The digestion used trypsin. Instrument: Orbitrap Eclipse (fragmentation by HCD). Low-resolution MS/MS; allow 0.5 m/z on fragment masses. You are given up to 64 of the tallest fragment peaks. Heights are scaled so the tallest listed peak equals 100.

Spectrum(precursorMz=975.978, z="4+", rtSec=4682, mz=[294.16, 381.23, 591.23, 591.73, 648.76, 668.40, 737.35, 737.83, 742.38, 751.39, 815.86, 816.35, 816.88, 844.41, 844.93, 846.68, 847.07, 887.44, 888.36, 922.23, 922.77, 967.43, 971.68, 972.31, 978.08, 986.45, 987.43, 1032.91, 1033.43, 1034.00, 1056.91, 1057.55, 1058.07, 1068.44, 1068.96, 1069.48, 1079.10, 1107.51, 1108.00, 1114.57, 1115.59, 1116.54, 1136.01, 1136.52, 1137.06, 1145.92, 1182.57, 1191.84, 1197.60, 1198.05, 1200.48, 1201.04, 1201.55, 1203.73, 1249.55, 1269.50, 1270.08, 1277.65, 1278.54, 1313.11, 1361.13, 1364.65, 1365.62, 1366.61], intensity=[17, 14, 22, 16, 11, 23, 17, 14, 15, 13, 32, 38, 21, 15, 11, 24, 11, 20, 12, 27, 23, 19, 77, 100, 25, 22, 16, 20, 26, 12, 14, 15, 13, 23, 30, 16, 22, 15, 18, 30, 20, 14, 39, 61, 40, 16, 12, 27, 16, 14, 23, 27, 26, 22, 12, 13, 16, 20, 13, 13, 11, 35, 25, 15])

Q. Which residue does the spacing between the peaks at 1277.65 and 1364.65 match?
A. The gap amounts to 87.00; the matching residue is serine (S) at residue mass 87.03.

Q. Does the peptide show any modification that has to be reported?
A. None.

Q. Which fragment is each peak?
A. 294.16 = y2; 381.23 = y3; 668.40 = y6; 648.76 = y11^2; 1056.91 = y18^2; 1136.52 = y20^2; 1201.04 = y21^2; 1269.50 = y22^2; 846.68 = y22^3; 1313.11 = y23^2; 887.44 = b9; 986.45 = b10; 1114.57 = b11; 1277.65 = b12; 1364.65 = b13; 751.39 = b14^2; 816.35 = b15^2; 844.41 = b16^2; 1033.43 = b19^2; 1068.96 = b20^2; 1361.13 = b25^2; 1107.51 = y19^2 or b30^3; 971.68 = prec-18^4; 888.36 = b9+i; 987.43 = b10+i; 1115.59 = b11+i; 1278.54 = b12+i; 1365.62 = b13+i

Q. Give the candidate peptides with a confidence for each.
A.
* SETGTRVGVVQYSHEGTFEAIQLDDERIDSLSSFK, 0.99